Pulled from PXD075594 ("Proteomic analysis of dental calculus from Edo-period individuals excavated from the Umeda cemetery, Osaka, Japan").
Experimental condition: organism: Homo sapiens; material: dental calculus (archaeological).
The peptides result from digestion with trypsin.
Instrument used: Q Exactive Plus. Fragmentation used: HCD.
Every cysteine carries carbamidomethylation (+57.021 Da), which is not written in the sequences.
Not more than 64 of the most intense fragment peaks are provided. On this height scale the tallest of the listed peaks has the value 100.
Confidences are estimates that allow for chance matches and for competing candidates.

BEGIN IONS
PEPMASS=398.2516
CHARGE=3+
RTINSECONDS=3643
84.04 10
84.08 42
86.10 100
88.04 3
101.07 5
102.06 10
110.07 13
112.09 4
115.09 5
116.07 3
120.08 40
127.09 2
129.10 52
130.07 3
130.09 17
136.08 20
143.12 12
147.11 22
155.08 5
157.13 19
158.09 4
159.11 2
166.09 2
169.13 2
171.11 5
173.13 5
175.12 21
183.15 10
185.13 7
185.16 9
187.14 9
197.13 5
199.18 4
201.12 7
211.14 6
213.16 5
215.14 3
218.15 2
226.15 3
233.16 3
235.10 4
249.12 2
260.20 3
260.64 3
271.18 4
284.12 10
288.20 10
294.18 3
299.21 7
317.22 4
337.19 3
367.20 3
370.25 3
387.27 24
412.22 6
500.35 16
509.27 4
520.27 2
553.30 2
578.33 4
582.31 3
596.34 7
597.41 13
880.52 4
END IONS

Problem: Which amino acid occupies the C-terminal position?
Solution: Arginine, R.

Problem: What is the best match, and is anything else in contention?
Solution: ALKPGQ(+0.98)PLVIR
Estimated probability: 95%

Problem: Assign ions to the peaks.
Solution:
86.10 → L/I immonium
84.08 → K-NH3 immonium
387.27 → y3
175.12 → y1
157.13 → a2
500.35 → y4
597.41 → y5
288.20 → y2
284.12 → internal PGQ(+0.98)
299.21 → y5^2+
596.34 → b6
185.13 → b2
412.22 → internal KPGQ(+0.98)
197.13 → b4-NH3^2+
112.09 → R-NH3 immonium
880.52 → y8
271.18 → y2-NH3
578.33 → b6-H2O
158.09 → y1-NH3

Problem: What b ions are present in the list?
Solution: b2 and b6.